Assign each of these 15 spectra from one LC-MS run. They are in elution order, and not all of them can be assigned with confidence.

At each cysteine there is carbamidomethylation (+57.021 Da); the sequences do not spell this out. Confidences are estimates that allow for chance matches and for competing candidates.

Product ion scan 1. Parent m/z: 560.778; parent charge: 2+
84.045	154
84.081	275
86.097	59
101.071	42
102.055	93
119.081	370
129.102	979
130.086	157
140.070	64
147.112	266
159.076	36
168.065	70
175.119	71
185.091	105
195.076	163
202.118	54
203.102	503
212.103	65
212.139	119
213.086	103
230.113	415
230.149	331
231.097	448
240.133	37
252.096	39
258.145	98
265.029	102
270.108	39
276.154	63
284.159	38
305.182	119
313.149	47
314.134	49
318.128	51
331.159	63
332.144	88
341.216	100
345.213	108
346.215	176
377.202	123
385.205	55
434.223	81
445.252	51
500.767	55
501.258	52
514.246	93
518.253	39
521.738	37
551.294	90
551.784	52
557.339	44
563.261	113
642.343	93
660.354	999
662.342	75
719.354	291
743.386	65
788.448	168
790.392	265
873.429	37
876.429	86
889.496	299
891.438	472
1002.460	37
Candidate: TQTAGVEESAK [almost certain]
Fragment annotation: 147.112 = y1 | 305.182 = y3 | 434.223 = y4 | 563.261 = y5 | 719.354 = y7 | 790.392 = y8 | 891.438 = y9 | 230.113 = b2 | 331.159 = b3 | 129.102 = y1-H2O | 130.086 = y1-NH3 | 873.429 = y9-H2O | 212.103 = b2-H2O | 213.086 = b2-NH3 | 313.149 = b3-H2O | 314.134 = b3-NH3 | 202.118 = a2 | 84.045 = imm E-H2O | 84.081 = imm K-NH3 | 101.071 = imm Q | 102.055 = imm E
Likely co-fragmented peptide: TETKPSVTEK (2+, m/z 560.30): 231.097 = b2 | 276.154 = y2 | 332.144 = b3 | 377.202 = y3 | 660.354 = y6 | 743.386 = b7 | 788.448 = y7 | 889.496 = y8

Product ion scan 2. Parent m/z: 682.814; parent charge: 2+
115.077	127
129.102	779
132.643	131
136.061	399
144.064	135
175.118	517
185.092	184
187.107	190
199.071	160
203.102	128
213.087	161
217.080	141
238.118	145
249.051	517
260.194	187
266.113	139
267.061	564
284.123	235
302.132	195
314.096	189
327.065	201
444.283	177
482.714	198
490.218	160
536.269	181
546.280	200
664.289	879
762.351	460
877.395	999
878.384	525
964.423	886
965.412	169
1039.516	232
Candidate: ETAVSPEDHSHR [highly likely]
Fragment annotation: 175.118 = y1 | 536.269 = y4 | 877.395 = y7 | 964.423 = y8 | 482.714 = y8++ | 302.132 = b3 | 213.087 = b2-H2O | 284.123 = b3-H2O | 203.102 = a2

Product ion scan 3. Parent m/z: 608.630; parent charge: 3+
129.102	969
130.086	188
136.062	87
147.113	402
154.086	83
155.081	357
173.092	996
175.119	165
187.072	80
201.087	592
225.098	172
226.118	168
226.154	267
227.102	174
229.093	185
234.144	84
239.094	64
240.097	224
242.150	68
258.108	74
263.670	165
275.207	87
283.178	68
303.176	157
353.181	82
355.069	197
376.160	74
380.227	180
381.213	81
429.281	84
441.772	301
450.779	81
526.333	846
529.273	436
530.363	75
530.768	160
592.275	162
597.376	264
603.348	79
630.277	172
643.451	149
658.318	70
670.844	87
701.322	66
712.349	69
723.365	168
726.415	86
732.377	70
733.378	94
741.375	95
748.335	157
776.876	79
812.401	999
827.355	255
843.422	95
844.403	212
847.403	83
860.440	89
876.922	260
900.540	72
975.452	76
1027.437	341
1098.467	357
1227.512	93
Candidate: AEAERPEEDAEAPGPKK [almost certain]
Fragment annotation: 147.113 = y1 | 275.207 = y2 | 429.281 = y4 | 526.333 = y5 | 263.670 = y5++ | 597.376 = y6 | 726.415 = y7 | 776.876 = y14++ | 812.401 = y15++ | 876.922 = y16++ | 201.087 = b2 | 1027.437 = b9 | 1098.467 = b10 | 1227.512 = b11 | 129.102 = y1-H2O | 130.086 = y1-NH3 | 173.092 = a2 | 155.081 = internal PG | 187.072 = internal DA | 226.118 = internal APG | 226.154 = internal PK | 227.102 = internal PE | 283.178 = internal GPK | 380.227 = internal PGPK

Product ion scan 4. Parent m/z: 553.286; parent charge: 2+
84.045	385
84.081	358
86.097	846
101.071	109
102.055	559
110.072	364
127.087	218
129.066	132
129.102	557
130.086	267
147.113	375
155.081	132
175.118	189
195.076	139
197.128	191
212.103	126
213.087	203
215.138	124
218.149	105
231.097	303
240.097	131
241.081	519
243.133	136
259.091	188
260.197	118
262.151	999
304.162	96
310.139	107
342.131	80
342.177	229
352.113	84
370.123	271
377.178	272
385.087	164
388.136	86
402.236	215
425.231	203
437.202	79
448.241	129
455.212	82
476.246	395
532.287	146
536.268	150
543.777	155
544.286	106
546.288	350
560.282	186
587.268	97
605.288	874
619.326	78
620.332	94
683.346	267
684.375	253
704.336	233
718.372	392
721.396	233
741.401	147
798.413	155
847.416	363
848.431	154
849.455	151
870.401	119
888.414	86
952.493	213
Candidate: (-17.03)-QPTLHGSPSAK [almost certain]
Fragment annotation: 147.113 = y1 | 218.149 = y2 | 402.236 = y4 | 546.288 = y6 | 683.346 = y7 | 342.177 = y7++ | 310.139 = b3 | 560.282 = b5 | 704.336 = b7 | 888.414 = b9 | 129.102 = y1-H2O | 130.086 = y1-NH3 | 870.401 = b9-H2O | 84.045 = a1 | 532.287 = a5 | 84.081 = imm K-NH3 | 86.097 = imm L/I | 101.071 = imm Q | 110.072 = imm H
Likely co-fragmented peptide: EEEIEVDSR (2+, m/z 553.25): 175.118 = y1 | 259.091 = b2 | 262.151 = y2 | 377.178 = y3 | 388.136 = b3 | 476.246 = y4 | 605.288 = y5 | 718.372 = y6 | 847.416 = y7

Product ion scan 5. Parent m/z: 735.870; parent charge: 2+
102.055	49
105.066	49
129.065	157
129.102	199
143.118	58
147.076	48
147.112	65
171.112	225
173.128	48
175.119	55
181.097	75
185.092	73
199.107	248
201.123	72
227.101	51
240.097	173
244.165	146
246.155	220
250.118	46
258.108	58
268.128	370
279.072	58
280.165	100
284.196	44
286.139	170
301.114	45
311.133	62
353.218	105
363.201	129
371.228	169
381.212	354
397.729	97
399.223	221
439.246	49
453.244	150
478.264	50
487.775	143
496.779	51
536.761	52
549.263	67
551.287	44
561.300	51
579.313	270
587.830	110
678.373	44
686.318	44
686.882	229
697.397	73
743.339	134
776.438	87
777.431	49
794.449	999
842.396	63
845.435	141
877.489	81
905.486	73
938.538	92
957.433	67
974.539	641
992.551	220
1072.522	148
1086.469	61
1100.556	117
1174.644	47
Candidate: TPSLPT(+79.97)PPAREPK [almost certain]
Fragment annotation: 147.112 = y1 | 244.165 = y2 | 697.397 = y6 | 794.449 = y7 | 397.729 = y7++ | 1072.522 = y9 | 536.761 = y9++ | 199.107 = b2 | 286.139 = b3 | 399.223 = b4 | 129.102 = y1-H2O | 776.438 = y7-H2O | 877.489 = y8-H3PO4 | 439.246 = y8-H3PO4++ | 974.539 = y9-H3PO4 | 487.775 = y9-H3PO4++ | 1174.644 = y11-H3PO4 | 587.830 = y11-H3PO4++ | 181.097 = b2-H2O | 268.128 = b3-H2O | 381.212 = b4-H2O | 478.264 = b5-H2O | 579.313 = b6-H3PO4 | 171.112 = a2 | 371.228 = a4 | 686.882 = p-H3PO4++ | 173.128 = internal SL-CO | 185.092 = internal PS | 201.123 = internal SL | 227.101 = internal EP | 279.072 = internal PT(+79.97) | 102.055 = imm E

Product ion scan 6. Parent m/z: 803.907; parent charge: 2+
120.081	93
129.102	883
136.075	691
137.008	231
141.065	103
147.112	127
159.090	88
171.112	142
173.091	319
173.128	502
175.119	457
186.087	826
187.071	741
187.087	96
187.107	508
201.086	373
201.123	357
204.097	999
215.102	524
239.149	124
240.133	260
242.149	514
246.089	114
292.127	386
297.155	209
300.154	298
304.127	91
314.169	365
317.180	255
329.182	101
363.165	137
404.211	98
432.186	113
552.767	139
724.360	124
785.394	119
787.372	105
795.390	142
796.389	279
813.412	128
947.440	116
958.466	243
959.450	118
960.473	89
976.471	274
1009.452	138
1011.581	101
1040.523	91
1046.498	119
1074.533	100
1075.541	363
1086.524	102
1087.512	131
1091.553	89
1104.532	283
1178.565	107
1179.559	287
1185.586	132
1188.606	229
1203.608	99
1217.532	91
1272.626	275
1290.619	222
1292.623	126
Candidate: QKLQDEAYQVSLQG [highly likely]
Fragment annotation: 204.097 = y2 | 317.180 = y3 | 404.211 = y4 | 813.412 = b7 | 976.471 = b8 | 1104.532 = b9 | 552.767 = b9++ | 1203.608 = b10 | 1290.619 = b11 | 186.087 = y2-H2O | 187.071 = y2-NH3 | 300.154 = y3-NH3 | 239.149 = b2-H2O | 240.133 = b2-NH3 | 724.360 = b6-H2O | 796.389 = b7-NH3 | 958.466 = b8-H2O | 959.450 = b8-NH3 | 1086.524 = b9-H2O | 1087.512 = b9-NH3 | 1185.586 = b10-H2O | 1272.626 = b11-H2O | 795.390 = p-NH3++ | 329.182 = internal SLQ | 363.165 = internal AYQ | 136.075 = imm Y

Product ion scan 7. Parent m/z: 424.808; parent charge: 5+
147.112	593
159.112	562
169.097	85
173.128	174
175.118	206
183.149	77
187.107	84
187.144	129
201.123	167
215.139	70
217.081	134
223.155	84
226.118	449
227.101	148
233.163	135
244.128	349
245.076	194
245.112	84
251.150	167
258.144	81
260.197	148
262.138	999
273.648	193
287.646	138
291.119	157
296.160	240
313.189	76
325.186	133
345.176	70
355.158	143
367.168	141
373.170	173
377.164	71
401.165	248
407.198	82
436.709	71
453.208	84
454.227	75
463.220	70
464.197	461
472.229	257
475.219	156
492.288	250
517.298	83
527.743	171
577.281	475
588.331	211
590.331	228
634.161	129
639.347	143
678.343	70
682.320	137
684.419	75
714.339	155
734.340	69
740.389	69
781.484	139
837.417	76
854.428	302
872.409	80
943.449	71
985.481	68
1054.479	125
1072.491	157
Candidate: VKDEFSVDKEASAHISDDK [almost certain]
Fragment annotation: 147.112 = y1 | 262.138 = y2 | 377.164 = y3 | 464.197 = y4 | 577.281 = y5 | 714.339 = y6 | 872.409 = y8 | 436.709 = y8++ | 943.449 = y9 | 472.229 = y9++ | 1072.491 = y10 | 244.128 = y2-H2O | 245.112 = y2-NH3 | 463.220 = y9-H2O++ | 1054.479 = y10-H2O | 527.743 = y10-H2O++ | 325.186 = b3-H2O | 454.227 = b4-H2O | 355.158 = internal KDE-H2O | 367.168 = internal ASAH | 373.170 = internal KDE | 453.208 = internal HISD

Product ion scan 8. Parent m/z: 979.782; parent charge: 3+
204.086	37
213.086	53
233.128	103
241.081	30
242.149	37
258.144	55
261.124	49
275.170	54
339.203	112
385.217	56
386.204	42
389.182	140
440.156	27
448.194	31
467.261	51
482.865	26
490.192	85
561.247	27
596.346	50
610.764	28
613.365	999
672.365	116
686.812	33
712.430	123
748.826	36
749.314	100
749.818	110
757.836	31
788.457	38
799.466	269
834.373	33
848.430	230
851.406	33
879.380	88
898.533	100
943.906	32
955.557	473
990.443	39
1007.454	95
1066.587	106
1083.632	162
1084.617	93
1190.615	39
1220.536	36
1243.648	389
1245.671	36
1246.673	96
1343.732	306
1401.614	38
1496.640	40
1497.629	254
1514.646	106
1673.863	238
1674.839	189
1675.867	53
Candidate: QQAHKEESS(+79.97)PDYNPYQGVSVPLQQK [more likely than not]; alternatively QQAHKEES(+79.97)SPDYNPYQGVSVPLQQK [less likely]
Localization is not certain.
Fragment annotation, assuming the first: 275.170 = y2 | 613.365 = y5 | 712.430 = y6 | 799.466 = y7 | 898.533 = y8 | 955.557 = y9 | 1246.673 = y11 | 1343.732 = y12 | 672.365 = y12++ | 851.406 = b7 | 258.144 = y2-NH3 | 385.217 = y3-H2O | 386.204 = y3-NH3 | 596.346 = y5-NH3 | 1066.587 = y10-NH3 | 448.194 = b4-NH3 | 834.373 = b7-NH3 | 1007.454 = b9-H3PO4 | 1496.640 = b13-H3PO4 | 748.826 = b13-H3PO4++ | 213.086 = internal PD | 233.128 = internal PY-CO | 242.149 = internal LQ | 261.124 = internal PY | 339.203 = internal PLQ | 389.182 = internal PYQ | 467.261 = internal PLQQ | 490.192 = internal PDYN

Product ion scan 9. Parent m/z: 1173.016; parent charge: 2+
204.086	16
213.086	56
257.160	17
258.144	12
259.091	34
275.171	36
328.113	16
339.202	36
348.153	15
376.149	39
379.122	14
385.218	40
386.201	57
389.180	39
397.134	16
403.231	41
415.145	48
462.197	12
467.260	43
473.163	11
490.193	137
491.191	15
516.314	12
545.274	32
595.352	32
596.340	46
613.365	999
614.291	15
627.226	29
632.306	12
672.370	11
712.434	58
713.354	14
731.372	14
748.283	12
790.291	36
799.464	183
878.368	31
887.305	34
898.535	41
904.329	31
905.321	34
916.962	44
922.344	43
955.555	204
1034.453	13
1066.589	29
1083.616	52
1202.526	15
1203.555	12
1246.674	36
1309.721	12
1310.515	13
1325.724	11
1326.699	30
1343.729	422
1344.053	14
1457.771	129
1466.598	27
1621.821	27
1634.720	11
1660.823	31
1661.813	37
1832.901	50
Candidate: EESS(+79.97)PDYNPYQGVSVPLQQK [more likely than not]; alternatively EES(+79.97)SPDYNPYQGVSVPLQQK [less likely]
Localization is not certain.
Fragment annotation, assuming the first: 275.171 = y2 | 403.231 = y3 | 516.314 = y4 | 613.365 = y5 | 712.434 = y6 | 799.464 = y7 | 898.535 = y8 | 955.555 = y9 | 1083.616 = y10 | 1246.674 = y11 | 1343.729 = y12 | 672.370 = y12++ | 1457.771 = y13 | 1832.901 = y16 | 916.962 = y16++ | 259.091 = b2 | 257.160 = y2-H2O | 258.144 = y2-NH3 | 385.218 = y3-H2O | 386.201 = y3-NH3 | 596.340 = y5-NH3 | 1066.589 = y10-NH3 | 1325.724 = y12-H2O | 1326.699 = y12-NH3 | 328.113 = b3-H2O | 415.145 = b4-H3PO4 | 627.226 = b6-H3PO4 | 790.291 = b7-H3PO4 | 904.329 = b8-H3PO4 | 213.086 = internal PD | 339.202 = internal PLQ | 376.149 = internal PDY | 389.180 = internal PYQ | 467.260 = internal PLQQ | 490.193 = internal PDYN | 545.274 = internal PYQGV | 632.306 = internal PYQGVS

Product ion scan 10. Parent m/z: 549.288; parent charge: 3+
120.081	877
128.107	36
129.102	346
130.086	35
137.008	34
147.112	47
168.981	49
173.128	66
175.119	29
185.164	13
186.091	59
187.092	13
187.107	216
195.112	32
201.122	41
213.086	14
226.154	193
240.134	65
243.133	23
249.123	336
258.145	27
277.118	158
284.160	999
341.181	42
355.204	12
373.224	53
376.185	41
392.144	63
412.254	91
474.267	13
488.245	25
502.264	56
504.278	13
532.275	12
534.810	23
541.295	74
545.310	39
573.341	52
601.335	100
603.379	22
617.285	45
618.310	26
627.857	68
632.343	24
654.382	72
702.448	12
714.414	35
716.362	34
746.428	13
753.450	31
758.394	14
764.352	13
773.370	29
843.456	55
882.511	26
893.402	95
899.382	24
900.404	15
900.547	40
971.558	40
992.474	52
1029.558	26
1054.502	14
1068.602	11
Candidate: FEDPKFEVIEKPPA [almost certain]
Fragment annotation: 187.107 = y2 | 284.160 = y3 | 412.254 = y4 | 541.295 = y5 | 654.382 = y6 | 753.450 = y7 | 1029.558 = y9 | 627.857 = y11++ | 277.118 = b2 | 392.144 = b3 | 617.285 = b5 | 764.352 = b6 | 893.402 = b7 | 992.474 = b8 | 249.123 = a2 | 195.112 = internal PP | 213.086 = internal DP | 226.154 = internal PK | 240.134 = internal EK-H2O | 243.133 = internal IE | 258.145 = internal EK | 341.181 = internal DPK | 373.224 = internal PKF | 376.185 = internal FEV | 502.264 = internal PKFE | 504.278 = internal KFEV | 601.335 = internal PKFEV | 714.414 = internal PKFEVI | 120.081 = imm F

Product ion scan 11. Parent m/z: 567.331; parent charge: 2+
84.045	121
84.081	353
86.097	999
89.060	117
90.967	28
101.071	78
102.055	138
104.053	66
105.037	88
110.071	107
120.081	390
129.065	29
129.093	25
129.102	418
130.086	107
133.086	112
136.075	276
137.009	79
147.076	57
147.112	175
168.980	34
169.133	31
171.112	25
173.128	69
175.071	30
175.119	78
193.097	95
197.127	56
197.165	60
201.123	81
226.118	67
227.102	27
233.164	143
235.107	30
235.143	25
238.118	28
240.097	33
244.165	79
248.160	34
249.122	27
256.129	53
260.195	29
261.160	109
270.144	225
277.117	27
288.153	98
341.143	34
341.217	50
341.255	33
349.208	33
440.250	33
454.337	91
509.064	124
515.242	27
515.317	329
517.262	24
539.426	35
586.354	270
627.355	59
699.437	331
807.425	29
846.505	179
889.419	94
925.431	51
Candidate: SSLFLAPSALK [almost certain]
Fragment annotation: 147.112 = y1 | 260.195 = y2 | 515.317 = y5 | 586.354 = y6 | 699.437 = y7 | 846.505 = y8 | 175.071 = b2 | 288.153 = b3 | 129.102 = y1-H2O | 130.086 = y1-NH3 | 341.217 = y7-H2O++ | 270.144 = b3-H2O | 147.076 = a2 | 173.128 = internal SL-CO | 201.123 = internal SL | 233.164 = internal LF-CO | 238.118 = internal APS-H2O | 256.129 = internal APS | 261.160 = internal LF | 84.081 = imm K-NH3 | 86.097 = imm L/I | 120.081 = imm F

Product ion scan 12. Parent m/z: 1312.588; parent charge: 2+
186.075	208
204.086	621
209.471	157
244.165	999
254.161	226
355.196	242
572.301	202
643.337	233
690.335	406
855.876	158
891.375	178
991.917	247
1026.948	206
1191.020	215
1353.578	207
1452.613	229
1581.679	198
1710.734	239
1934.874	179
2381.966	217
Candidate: RPSPHDEEEFEVEEAAEAQAEPK [highly likely]
Fragment annotation: 244.165 = y2 | 572.301 = y5 | 643.337 = y6 | 1934.874 = y17 | 254.161 = b2 | 690.335 = b6 | 1353.578 = b11 | 1452.613 = b12 | 1581.679 = b13 | 1710.734 = b14 | 855.876 = b14++ | 891.375 = b15++ | 1026.948 = b18++ | 1191.020 = b21++ | 355.196 = y3-H2O

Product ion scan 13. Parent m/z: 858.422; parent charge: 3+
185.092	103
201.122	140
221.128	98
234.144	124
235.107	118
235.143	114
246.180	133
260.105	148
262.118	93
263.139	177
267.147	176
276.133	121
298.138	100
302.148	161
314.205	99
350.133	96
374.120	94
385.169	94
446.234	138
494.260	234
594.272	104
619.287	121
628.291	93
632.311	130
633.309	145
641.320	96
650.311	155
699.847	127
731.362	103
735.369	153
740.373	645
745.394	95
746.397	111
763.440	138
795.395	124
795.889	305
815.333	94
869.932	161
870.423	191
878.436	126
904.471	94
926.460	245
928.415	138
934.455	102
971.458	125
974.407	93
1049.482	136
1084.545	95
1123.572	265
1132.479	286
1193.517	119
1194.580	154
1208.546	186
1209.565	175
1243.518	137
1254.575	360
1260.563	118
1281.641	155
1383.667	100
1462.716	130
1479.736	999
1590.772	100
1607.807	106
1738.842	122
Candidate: ATFSDSLLMQPTSAGSTDRLPYSK [highly likely]
Fragment annotation: 234.144 = y2 | 494.260 = y4 | 763.440 = y6 | 1123.572 = y10 | 1281.641 = y12 | 641.320 = y12++ | 1479.736 = y14 | 740.373 = y14++ | 1607.807 = y15 | 1738.842 = y16 | 869.932 = y16++ | 926.460 = y17++ | 632.311 = y12-H2O++ | 1462.716 = y14-NH3 | 731.362 = y14-H2O++ | 1590.772 = y15-NH3 | 795.395 = y15-H2O++ | 795.889 = y15-NH3++ | 302.148 = b3-H2O | 201.122 = internal SL | 235.107 = internal FS | 260.105 = internal MQ | 314.205 = internal SLL | 350.133 = internal FSD

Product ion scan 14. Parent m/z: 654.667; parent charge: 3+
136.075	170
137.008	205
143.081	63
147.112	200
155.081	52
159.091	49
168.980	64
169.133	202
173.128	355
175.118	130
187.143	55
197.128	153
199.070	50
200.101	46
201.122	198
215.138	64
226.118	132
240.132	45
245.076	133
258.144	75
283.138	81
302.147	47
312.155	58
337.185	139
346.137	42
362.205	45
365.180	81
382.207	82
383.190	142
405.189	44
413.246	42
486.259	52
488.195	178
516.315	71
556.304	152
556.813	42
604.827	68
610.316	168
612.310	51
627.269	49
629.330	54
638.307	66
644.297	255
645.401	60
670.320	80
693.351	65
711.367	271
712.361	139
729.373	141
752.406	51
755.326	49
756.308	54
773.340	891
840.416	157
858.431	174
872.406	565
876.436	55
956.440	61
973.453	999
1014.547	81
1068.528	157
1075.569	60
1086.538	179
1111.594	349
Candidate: QATVLDTFLTVERPQED [almost certain]
Fragment annotation: 488.195 = y4 | 644.297 = y5 | 773.340 = y6 | 872.406 = y7 | 973.453 = y8 | 1086.538 = y9 | 200.101 = b2 | 729.373 = b7 | 876.436 = b8 | 245.076 = y2-H2O | 627.269 = y5-NH3 | 755.326 = y6-H2O | 756.308 = y6-NH3 | 1068.528 = y9-H2O | 283.138 = b3-H2O | 382.207 = b4-H2O | 383.190 = b4-NH3 | 610.316 = b6-H2O | 711.367 = b7-H2O | 858.431 = b8-H2O | 173.128 = internal TV-CO | 187.143 = internal LT-CO | 197.128 = internal LT-H2O | 201.122 = internal TV | 215.138 = internal LT | 226.118 = internal PQ | 362.205 = internal TFL

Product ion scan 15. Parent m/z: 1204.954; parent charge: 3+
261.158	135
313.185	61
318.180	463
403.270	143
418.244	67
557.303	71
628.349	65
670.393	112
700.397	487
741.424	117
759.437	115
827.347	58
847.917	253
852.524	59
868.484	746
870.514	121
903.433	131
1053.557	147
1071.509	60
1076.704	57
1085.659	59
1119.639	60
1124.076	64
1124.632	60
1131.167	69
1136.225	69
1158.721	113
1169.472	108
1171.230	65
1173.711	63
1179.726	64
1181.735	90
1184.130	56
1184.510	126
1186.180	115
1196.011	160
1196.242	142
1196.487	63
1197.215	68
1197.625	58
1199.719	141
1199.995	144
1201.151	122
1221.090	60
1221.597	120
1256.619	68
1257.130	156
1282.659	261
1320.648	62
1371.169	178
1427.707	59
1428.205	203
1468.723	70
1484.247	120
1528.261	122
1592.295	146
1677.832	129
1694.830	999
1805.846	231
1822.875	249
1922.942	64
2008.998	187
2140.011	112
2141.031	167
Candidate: LFGLGASLLTQASTLMSVQPEADTQGQPAPSKGSPK [highly likely]
Fragment annotation: 700.397 = y7 | 868.484 = y9 | 1053.557 = y11 | 1282.659 = y13 | 1468.723 = y15 | 1694.830 = y17 | 847.917 = y17++ | 1822.875 = y18 | 2008.998 = y20 | 2140.011 = y21 | 1221.090 = y24++ | 1256.619 = y25++ | 1320.648 = y26++ | 1371.169 = y27++ | 1427.707 = y28++ | 1484.247 = y29++ | 261.158 = b2 | 318.180 = b3 | 759.437 = b8 | 313.185 = y3-H2O | 1805.846 = y18-NH3 | 903.433 = y18-NH3++ | 628.349 = b7-H2O | 741.424 = b8-H2O | 1221.597 = y24++ isotope | 1257.130 = y25++ isotope | 2141.031 = y21 isotope

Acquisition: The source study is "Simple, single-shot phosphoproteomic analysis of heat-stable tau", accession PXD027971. Species listed for the study: Macaca mulatta and Rattus norvegicus. Sample conditions: material: dorsolateral prefrontal cortex; time: 25.3 years of age; age group: aged; extract: heat-stable fraction, total lysate (unenriched). The peptides result from digestion with trypsin. The data come from Q Exactive.